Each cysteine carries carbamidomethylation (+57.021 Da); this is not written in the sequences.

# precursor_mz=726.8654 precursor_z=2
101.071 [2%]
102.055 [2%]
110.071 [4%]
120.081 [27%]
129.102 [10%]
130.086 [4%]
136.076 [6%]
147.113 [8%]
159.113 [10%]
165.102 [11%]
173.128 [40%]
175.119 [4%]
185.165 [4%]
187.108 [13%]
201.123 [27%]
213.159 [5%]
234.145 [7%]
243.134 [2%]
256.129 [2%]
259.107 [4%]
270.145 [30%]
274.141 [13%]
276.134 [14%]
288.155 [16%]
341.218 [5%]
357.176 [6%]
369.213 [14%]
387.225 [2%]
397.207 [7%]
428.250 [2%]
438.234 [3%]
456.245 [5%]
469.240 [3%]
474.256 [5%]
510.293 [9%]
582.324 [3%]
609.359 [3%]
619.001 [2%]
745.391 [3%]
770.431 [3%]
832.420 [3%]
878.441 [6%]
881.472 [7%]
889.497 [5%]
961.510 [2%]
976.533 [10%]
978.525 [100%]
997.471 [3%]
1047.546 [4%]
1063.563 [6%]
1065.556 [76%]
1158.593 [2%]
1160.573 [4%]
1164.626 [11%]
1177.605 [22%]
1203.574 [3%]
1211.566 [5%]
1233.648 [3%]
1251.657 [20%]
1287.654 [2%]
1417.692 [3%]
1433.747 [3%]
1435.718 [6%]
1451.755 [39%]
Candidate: FQNSSSQLDSLVK
Confidence: 0.90
Modifications: none
Chemical formula: C62H101N17O23
Order taken from the database: F1-Q2, S6-V12
Labelled peaks: 147.113 y1, 889.497 y8, 976.533 y9, 1063.563 y10, 1177.605 y11, 276.134 b2, 129.102 y1-H2O, 130.086 y1-NH3, 1160.573 y11-NH3, 1287.654 y12-H2O, 259.107 b2-NH3, 101.071 imm. Q, 120.081 imm. F

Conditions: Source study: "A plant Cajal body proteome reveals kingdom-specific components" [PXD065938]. Organism(s): Nicotiana benthamiana. Sample conditions: material: leaf nuclear fractions and isolated Cajal bodies; extract: fluorescence-activated sorted nuclei and particles, crosslink reversed; method: label-free, Orbitrap Exploris 480, top20 HCD; pooled peak list. Proteolysis: trypsin. These are deconvoluted peaks, so an ion of higher charge, the precursor included, can appear at its 1+ m/z.